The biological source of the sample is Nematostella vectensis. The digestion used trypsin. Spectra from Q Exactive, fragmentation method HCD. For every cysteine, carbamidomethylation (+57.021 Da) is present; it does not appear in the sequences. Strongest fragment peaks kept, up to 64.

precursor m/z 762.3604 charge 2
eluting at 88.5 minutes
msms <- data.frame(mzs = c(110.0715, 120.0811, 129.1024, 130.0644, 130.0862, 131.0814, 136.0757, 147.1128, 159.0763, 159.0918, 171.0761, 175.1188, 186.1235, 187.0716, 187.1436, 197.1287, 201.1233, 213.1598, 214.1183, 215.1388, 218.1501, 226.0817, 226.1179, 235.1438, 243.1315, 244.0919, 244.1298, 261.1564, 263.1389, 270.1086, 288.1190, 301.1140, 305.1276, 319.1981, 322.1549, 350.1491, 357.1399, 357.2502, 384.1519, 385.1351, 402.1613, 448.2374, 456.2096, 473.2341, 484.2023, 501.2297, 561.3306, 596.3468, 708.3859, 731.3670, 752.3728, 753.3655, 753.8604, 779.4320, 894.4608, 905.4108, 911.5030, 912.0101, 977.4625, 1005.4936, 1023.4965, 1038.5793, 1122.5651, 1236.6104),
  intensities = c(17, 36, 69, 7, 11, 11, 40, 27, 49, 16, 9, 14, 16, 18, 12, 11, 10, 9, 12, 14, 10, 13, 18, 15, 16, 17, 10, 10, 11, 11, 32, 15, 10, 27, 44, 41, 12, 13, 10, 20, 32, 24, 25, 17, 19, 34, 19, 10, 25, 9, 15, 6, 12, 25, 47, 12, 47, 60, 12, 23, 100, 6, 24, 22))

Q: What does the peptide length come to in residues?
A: It contains 14 residues.

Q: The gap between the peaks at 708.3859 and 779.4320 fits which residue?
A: The gap is 71.0461, which matches alanine (A), residue mass 71.0371.

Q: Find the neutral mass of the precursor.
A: 1522.706 Da, obtained as 2 × (m/z − 1.00728).

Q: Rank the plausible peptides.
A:
#1 TGENVEDAFLETAK (90%)

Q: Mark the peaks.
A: 120.0811 imm(F); 129.1024 y1-H2O; 130.0862 y1-NH3; 131.0814 a2; 147.1128 y1; 159.0763 b2; 186.1235 int. NV-CO; 187.0716 int. GE; 201.1233 y2-NH3; 214.1183 int. NV; 215.1388 int. LE-CO; 218.1501 y2; 226.0817 int. EN-H2O; 243.1315 int. LE; 244.0919 int. EN; 270.1086 b3-H2O; 288.1190 b3; 301.1140 int. GEN; 319.1981 y3; 384.1519 b4-H2O; 385.1351 b4-NH3; 402.1613 b4; 448.2374 y4; 473.2341 a5; 484.2023 b5-NH3; 501.2297 b5; 561.3306 y5; 708.3859 y6; 753.3655 p-H2O^2+; 753.8604 p-NH3^2+; 779.4320 y7; 894.4608 y8; 1005.4936 y9-H2O; 1023.4965 y9; 1122.5651 y10; 1236.6104 y11

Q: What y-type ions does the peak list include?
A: y1, y2, y3, y4, y5, y6, y7, y8, y9, y10 and y11.